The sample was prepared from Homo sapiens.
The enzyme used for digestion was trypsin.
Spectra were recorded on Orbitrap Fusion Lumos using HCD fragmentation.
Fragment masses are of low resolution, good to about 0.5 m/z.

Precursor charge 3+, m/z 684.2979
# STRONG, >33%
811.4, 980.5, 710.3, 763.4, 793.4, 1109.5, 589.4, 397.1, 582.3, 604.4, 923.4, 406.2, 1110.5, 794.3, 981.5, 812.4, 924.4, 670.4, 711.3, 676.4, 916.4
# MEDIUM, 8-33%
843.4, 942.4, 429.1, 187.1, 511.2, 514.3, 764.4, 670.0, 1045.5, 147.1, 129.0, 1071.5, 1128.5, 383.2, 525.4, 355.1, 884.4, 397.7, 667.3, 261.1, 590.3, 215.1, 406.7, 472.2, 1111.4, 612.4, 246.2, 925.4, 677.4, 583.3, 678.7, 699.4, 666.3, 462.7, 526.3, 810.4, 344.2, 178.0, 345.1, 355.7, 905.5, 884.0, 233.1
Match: (+43.01)-AMHQAQTMEGC(+57.02)SSPM(+15.99)VVK 0.50
Neutral mass: 2049.872 Da
Ions assigned: b7 (811.4), y9 (980.5), b6 (710.3), y7 (763.4), b7-H2O (793.4), y10 (1109.5), y5 (589.4), b5 (582.3), y8 (923.4), b7++ (406.2), y10 M+1 (1110.5), b7-H2O M+1 (794.3), y9 M+1 (981.5), b7 M+1 (812.4), b6 M+1 (711.3), y6 (676.4), b8 (942.4), b4 (511.2), y7 M+1 (764.4), y1 (147.1), b9 (1071.5), b10 (1128.5), b3 (383.2), a3 (355.1), y5 M+1 (590.3), y2 (246.2), y6 M+1 (677.4), b5 M+1 (583.3), p-H2O+++ (678.7), b6++ (355.7), y8-H2O (905.5)